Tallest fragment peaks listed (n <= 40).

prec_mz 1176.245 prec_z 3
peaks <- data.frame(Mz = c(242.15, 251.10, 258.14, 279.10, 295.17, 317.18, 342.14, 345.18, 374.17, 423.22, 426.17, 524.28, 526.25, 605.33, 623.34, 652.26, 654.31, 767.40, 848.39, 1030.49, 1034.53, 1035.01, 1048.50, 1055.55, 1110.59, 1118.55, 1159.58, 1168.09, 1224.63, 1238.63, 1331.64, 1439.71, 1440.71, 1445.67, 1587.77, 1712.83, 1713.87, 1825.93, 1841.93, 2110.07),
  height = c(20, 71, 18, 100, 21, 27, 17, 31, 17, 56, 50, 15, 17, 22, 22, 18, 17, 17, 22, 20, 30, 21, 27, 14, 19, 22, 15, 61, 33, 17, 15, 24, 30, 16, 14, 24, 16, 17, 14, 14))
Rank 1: DYFPEPVTVSWNSGALTSGVHTFPAVLQSSGLY - 90%
Modifications: none | Molecular formula: C163H236N38O50 | Share of listed intensity explained: 52% | Backbone bonds with an ion: 9 of 32 | Observed mass: 3525.713 Da | Residues whose order the peaks leave open: D1-Y2, P4-E5, P6-V7, T8-V9, S10-V26, S29-G31, L32-Y33
Annotated peaks: y2 at 295.17; y5 at 526.25; y6 at 654.31; y7 at 767.40; b2 at 279.10; b3 at 426.17; b5 at 652.26; b7 at 848.39; b9 at 1048.50; b9-H2O at 1030.49; a2 at 251.10; internal LQ at 242.15; internal SGL at 258.14; internal TSGV at 345.18; internal FPE at 374.17; internal PEPV at 423.22; internal PEPVTV at 623.34

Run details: The sample material stems from Homo sapiens. Fragmented using HCD.